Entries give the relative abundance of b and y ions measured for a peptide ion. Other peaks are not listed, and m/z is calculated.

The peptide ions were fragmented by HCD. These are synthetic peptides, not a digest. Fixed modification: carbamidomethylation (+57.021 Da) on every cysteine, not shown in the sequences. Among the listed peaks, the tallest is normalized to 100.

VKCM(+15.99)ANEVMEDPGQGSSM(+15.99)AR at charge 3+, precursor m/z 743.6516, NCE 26
| 453.709 | 100 | <y9^2+>
| 906.410 | 48 | <y9>
| 624.277 | 37 | <y6>
| 1323.538 | 29 | <b11>
| 948.428 | 22 | <b8>
| 662.273 | 19 | <b11^2+>
| 511.222 | 15 | <y10^2+>
| 809.357 | 14 | <y8>
| 1021.437 | 12 | <y10>
| 849.359 | 12 | <b7>
| 474.717 | 9 | <b8^2+>
| 752.336 | 8 | <y7>
| 803.339 | 8 | <b14^2+>
| 1150.479 | 7 | <y11>
| 1208.511 | 7 | <b10>
| 567.255 | 7 | <y5>
| 425.183 | 6 | <b7^2+>
| 1079.468 | 6 | <b9>
| 540.238 | 5 | <b9^2+>
| 604.759 | 5 | <b10^2+>
| 1281.520 | 5 | <y12>
| 641.264 | 5 | <y12^2+>
| 480.223 | 4 | <y4>
| 606.274 | 3 | <b5>
| 376.671 | 3 | <y7^2+>
| 575.743 | 3 | <y11^2+>
| 228.171 | 2 | <b2>
| 739.310 | 2 | <b13^2+>
| 831.850 | 2 | <b15^2+>
| 393.191 | 2 | <y3>
| 720.317 | 2 | <b6>
| 690.798 | 2 | <y13^2+>
| 710.799 | 1 | <b12^2+>
| 175.119 | 1 | <y1>
| 246.156 | 1 | <y2>
| 535.237 | 1 | <b4>
| 405.182 | 1 | <y8^2+>
| 388.201 | 1 | <b3>

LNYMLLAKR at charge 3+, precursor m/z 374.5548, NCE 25
| 600.419 | 100 | <y5>
| 447.765 | 76 | <y7^2+>
| 504.787 | 69 | <y8^2+>
| 487.335 | 69 | <y4>
| 374.251 | 64 | <y3>
| 731.460 | 60 | <y6>
| 366.233 | 30 | <y6^2+>
| 300.713 | 25 | <y5^2+>
| 228.134 | 21 | <b2>
| 175.119 | 18 | <y1>
| 303.214 | 8 | <y2>
| 244.171 | 6 | <y4^2+>
| 522.238 | 5 | <b4>
| 391.198 | 5 | <b3>
| 894.523 | 3 | <y7>
| 187.629 | 2 | <y3^2+>

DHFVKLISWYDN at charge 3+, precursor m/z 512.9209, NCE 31
| 133.061 | 100 | <y1>
| 253.093 | 92 | <b2>
| 400.162 | 55 | <b3>
| 499.230 | 29 | <b4>
| 702.851 | 27 | <b11^2+>
| 740.409 | 26 | <b6>
| 853.493 | 19 | <b7>
| 248.088 | 19 | <y2>
| 563.806 | 18 | <b9^2+>
| 627.325 | 11 | <b5>
| 427.250 | 10 | <b7^2+>
| 940.525 | 10 | <b8>
| 370.708 | 8 | <b6^2+>
| 127.050 | 4 | <b2^2+>

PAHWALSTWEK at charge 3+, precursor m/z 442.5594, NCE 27
| 563.273 | 100 | <b5>
| 563.282 | 100 | <y4>
| 650.314 | 91 | <y5>
| 282.140 | 80 | <b5^2+>
| 282.145 | 80 | <y4^2+>
| 763.389 | 47 | <b7>
| 763.398 | 47 | <y6>
| 306.156 | 34 | <b3>
| 246.621 | 32 | <b4^2+>
| 462.235 | 29 | <y3>
| 338.682 | 21 | <b6^2+>
| 492.235 | 16 | <b4>
| 147.113 | 15 | <y1>
| 382.198 | 15 | <b7^2+>
| 382.203 | 15 | <y6^2+>
| 276.155 | 13 | <y2>
| 676.357 | 11 | <b6>
| 834.436 | 10 | <y7>
| 614.809 | 9 | <y10^2+>
| 325.661 | 7 | <y5^2+>
| 169.097 | 4 | <b2>
| 579.291 | 4 | <y9^2+>
| 1020.515 | 3 | <y8>
| 864.436 | 3 | <b8>
| 510.761 | 2 | <y8^2+>
| 1050.516 | 2 | <b9>
| 432.722 | 2 | <b8^2+>

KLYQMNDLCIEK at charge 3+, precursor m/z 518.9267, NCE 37
| 549.270 | 100 | <y4>
| 276.155 | 54 | <y2>
| 147.113 | 41 | <y1>
| 389.239 | 40 | <y3>
| 662.354 | 33 | <y5>
| 777.381 | 30 | <y6>
| 533.308 | 25 | <b4>
| 893.419 | 23 | <b7>
| 405.250 | 23 | <b3>
| 891.424 | 18 | <y7>
| 242.186 | 18 | <b2>
| 664.349 | 14 | <b5>
| 778.392 | 12 | <b6>
| 447.213 | 3 | <b7^2+>
| 1022.465 | 2 | <y8>
| 267.158 | 2 | <b4^2+>
| 331.681 | 1 | <y5^2+>
| 446.216 | 1 | <y7^2+>

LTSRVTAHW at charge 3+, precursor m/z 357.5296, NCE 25
| 479.249 | 100 | <y8^2+>
| 428.725 | 29 | <y7^2+>
| 205.097 | 8 | <y1>
| 342.156 | 5 | <y2>
| 215.139 | 3 | <b2>
| 729.425 | 2 | <b7>
| 514.241 | 1 | <y4>
| 413.193 | 1 | <y3>
| 613.309 | 1 | <y5>
| 385.209 | 1 | <y6^2+>
| 433.746 | 1 | <b8^2+>
| 229.640 | 1 | <b4^2+>
| 769.410 | 1 | <y6>

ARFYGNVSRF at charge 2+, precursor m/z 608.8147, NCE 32
| 989.484 | 100 | <y8>
| 842.416 | 93 | <y7>
| 679.352 | 77 | <y6>
| 526.275 | 75 | <b9^2+>
| 709.342 | 64 | <b6>
| 808.410 | 41 | <b7>
| 228.146 | 36 | <b2>
| 895.442 | 29 | <b8>
| 166.086 | 22 | <y1>
| 409.219 | 14 | <y3>
| 573.296 | 13 | <y9^2+>
| 538.277 | 12 | <b4>
| 508.288 | 12 | <y4>
| 622.331 | 12 | <y5>
| 595.299 | 11 | <b5>
| 322.187 | 7 | <y2>
| 375.214 | 7 | <b3>
| 404.709 | 5 | <b7^2+>
| 448.225 | 5 | <b8^2+>
| 495.246 | 5 | <y8^2+>
| 355.174 | 4 | <b6^2+>

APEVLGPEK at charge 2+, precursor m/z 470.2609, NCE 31
| 434.742 | 100 | <y8^2+>
| 771.425 | 34 | <y7>
| 642.382 | 25 | <y6>
| 430.230 | 22 | <y4>
| 543.314 | 19 | <y5>
| 169.097 | 18 | <b2>
| 147.113 | 16 | <y1>
| 298.140 | 11 | <b3>
| 397.208 | 7 | <b4>
| 373.208 | 7 | <y3>
| 868.477 | 6 | <y8>
| 386.216 | 2 | <y7^2+>
| 276.155 | 1 | <y2>

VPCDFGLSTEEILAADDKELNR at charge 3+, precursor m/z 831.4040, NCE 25
| 1148.542 | 100 | <y20^2+>
| 1068.526 | 81 | <y19^2+>
| 1031.512 | 77 | <y9>
| 960.474 | 75 | <y8>
| 937.479 | 71 | <y17^2+>
| 852.426 | 69 | <y15^2+>
| 1011.013 | 58 | <y18^2+>
| 197.128 | 57 | <b2>
| 889.437 | 43 | <y7>
| 1235.525 | 39 | <b11>
| 572.801 | 35 | <y10^2+>
| 1144.596 | 32 | <y10>
| 629.344 | 30 | <y11^2+>
| 789.360 | 30 | <b7>
| 774.410 | 29 | <y6>
| 908.968 | 28 | <y16^2+>
| 619.254 | 25 | <b5>
| 357.159 | 25 | <b3>
| 758.386 | 24 | <y13^2+>
| 516.259 | 24 | <y9^2+>
| 472.186 | 23 | <b4>
| 175.119 | 23 | <y1>
| 402.246 | 19 | <y3>
| 808.910 | 18 | <y14^2+>
| 1348.609 | 16 | <b12>
| 330.195 | 15 | <y5^2+>
| 531.289 | 14 | <y4>
| 387.709 | 14 | <y6^2+>
| 480.741 | 11 | <y8^2+>
| 693.865 | 11 | <y12^2+>

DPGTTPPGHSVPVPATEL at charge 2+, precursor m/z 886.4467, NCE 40
| 530.282 | 100 | <y5>
| 213.087 | 93 | <b2>
| 270.108 | 63 | <b3>
| 362.192 | 35 | <y3>
| 472.204 | 24 | <b5>
| 132.102 | 21 | <y1>
| 947.422 | 17 | <b10>
| 261.145 | 17 | <y2>
| 1046.490 | 16 | <b11>
| 1242.611 | 12 | <b13>
| 474.215 | 12 | <b10^2+>
| 1300.690 | 11 | <y13>
| 726.403 | 9 | <y7>
| 629.350 | 8 | <y6>
| 433.229 | 8 | <y4>
| 860.390 | 7 | <b9>
| 430.698 | 6 | <b9^2+>
| 523.749 | 5 | <b11^2+>
| 723.331 | 4 | <b8>
| 1143.543 | 4 | <b12>
| 1203.637 | 3 | <y12>
| 1401.737 | 3 | <y14>

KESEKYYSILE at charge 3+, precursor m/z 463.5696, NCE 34
| 148.060 | 100 | <y1>
| 261.145 | 15 | <y2>
| 258.145 | 4 | <b2>
| 508.240 | 4 | <b8^2+>
| 602.314 | 4 | <b5>
| 564.782 | 3 | <b9^2+>
| 474.219 | 3 | <b4>
| 765.378 | 3 | <b6>
| 1015.473 | 2 | <b8>
| 345.177 | 2 | <b3>
| 1128.557 | 2 | <b9>
| 464.724 | 2 | <b7^2+>
| 458.245 | 2 | <y7^2+>
| 928.441 | 1 | <b7>
| 621.324 | 1 | <b10^2+>
| 383.193 | 1 | <b6^2+>